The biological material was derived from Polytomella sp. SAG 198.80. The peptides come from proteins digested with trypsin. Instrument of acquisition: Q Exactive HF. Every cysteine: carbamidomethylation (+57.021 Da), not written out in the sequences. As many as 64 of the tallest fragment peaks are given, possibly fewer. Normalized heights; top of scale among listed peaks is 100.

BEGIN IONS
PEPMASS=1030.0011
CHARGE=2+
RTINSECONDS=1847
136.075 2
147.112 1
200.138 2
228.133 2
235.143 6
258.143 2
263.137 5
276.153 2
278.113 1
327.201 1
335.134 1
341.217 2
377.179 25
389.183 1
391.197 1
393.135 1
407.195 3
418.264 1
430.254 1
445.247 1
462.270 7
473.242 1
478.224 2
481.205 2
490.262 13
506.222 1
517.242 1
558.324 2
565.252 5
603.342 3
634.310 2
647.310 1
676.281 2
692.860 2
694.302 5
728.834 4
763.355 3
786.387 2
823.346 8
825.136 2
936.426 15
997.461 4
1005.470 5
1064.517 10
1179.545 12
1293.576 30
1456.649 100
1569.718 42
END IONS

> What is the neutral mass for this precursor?
(m/z − 1.00728) × 2 = 2057.988 Da.

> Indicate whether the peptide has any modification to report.
Modifications to report: none.

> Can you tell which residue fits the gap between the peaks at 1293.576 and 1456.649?
Gap 163.073: tyrosine (Y), residue mass 163.063.

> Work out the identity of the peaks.
- y(1) +K, 147.112
- y(2) +E, 276.153
- y(3) +M, 407.195
- y(4) +A, 478.224
- y(5) +S, 565.252
- y(6) +E, 694.302
- y(7) +E, 823.346
- y(8) +L, 936.426
- y(9) +K, 1064.517
- y(10) +D, 1179.545
- y(11) +N, 1293.576
- y(12) +Y, 1456.649
- y(12)^2, 728.834
- y(13) +I, 1569.718
- b(2) +YV, 263.137
- b(3) +N, 377.179
- b(4) +L, 490.262
- b(5) +I, 603.342
- y(2)-H2O, 258.143
- y(3)-H2O, 389.183
- y(6)-H2O, 676.281
- b(4)-NH3, 473.242
- a(2), 235.143
- a(4), 462.270
- int(NL-CO), 200.138
- int(NL), 228.133
- int(YN), 278.113
- int(VNL), 327.201
- int(NLI), 341.217
- int(IYN), 391.197
- int(YND), 393.135
- int(IYND), 506.222
- Y immonium, 136.075

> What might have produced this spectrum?
1. YVNLIYNDKLEESAMEK [99%]

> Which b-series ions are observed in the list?
b2, b3, b4 and b5.

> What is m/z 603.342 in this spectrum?
Ion b(5) is the peak at m/z 603.342: the first 5 residues (YVNLI), charge 1+.